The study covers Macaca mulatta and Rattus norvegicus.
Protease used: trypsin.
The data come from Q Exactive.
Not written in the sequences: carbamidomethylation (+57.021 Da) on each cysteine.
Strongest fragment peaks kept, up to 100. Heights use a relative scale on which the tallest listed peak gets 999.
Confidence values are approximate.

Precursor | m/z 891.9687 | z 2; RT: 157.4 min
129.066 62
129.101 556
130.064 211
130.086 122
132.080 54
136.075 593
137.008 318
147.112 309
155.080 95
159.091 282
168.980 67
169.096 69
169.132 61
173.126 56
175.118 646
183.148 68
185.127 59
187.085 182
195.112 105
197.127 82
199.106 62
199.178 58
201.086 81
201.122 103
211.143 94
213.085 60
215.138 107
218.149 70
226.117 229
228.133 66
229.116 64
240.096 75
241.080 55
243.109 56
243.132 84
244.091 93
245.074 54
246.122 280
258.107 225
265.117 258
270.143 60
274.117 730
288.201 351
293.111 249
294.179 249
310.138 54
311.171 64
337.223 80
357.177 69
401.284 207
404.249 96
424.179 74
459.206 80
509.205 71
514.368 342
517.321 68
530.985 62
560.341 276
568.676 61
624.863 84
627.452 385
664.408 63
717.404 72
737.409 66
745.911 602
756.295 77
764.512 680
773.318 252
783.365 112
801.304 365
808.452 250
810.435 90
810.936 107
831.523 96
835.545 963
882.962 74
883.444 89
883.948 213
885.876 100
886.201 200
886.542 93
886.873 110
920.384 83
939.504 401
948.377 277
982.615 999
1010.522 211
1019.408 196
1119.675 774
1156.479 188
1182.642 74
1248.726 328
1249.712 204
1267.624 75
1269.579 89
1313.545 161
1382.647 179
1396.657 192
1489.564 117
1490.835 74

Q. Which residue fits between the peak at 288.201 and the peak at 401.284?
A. Subtraction gives 113.083, which matches the residue mass of leucine or isoleucine (L/I) (113.084).

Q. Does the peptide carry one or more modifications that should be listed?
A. No, there is none to report.

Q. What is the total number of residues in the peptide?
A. Residues: 15.

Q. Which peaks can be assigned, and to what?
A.
m/z 175.118: y1 +R
m/z 288.201: y2 +L
m/z 401.284: y3 +I
m/z 514.368: y4 +L
m/z 627.452: y5 +L
m/z 764.512: y6 +H
m/z 835.545: y7 +A
m/z 982.615: y8 +F
m/z 1119.675: y9 +H
m/z 560.341: y9(2+)
m/z 1248.726: y10 +E
m/z 624.863: y10(2+)
m/z 717.404: y12(2+) +GQ
m/z 1490.835: y13 +G
m/z 745.911: y13(2+)
m/z 810.435: y14(2+) +E
m/z 293.111: b2 +YE
m/z 801.304: b7
m/z 948.377: b8 +F
m/z 1019.408: b9 +A
m/z 1156.479: b10 +H
m/z 1269.579: b11 +L
m/z 1382.647: b12 +L
m/z 737.409: y13-NH3(2+)
m/z 265.117: a2
m/z 773.318: a7
m/z 920.384: a8
m/z 882.962: prec-H2O(2+)
m/z 883.444: prec-NH3(2+)
m/z 240.096: int(QE-H2O)
m/z 243.109: int(GGQ)
m/z 244.091: int(EGG)
m/z 258.107: int(QE)
m/z 136.075: Imm-Y
m/z 810.936: y14(2+) iso1

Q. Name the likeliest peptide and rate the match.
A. {"YEGGQEHFAHLLILR": "secure, 99%"}

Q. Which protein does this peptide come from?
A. Alpha-1-acid glycoprotein (ORM1, F7H7G9, Macaca mulatta), residues 109 to 123 (not unique: other genes encoding it, 1).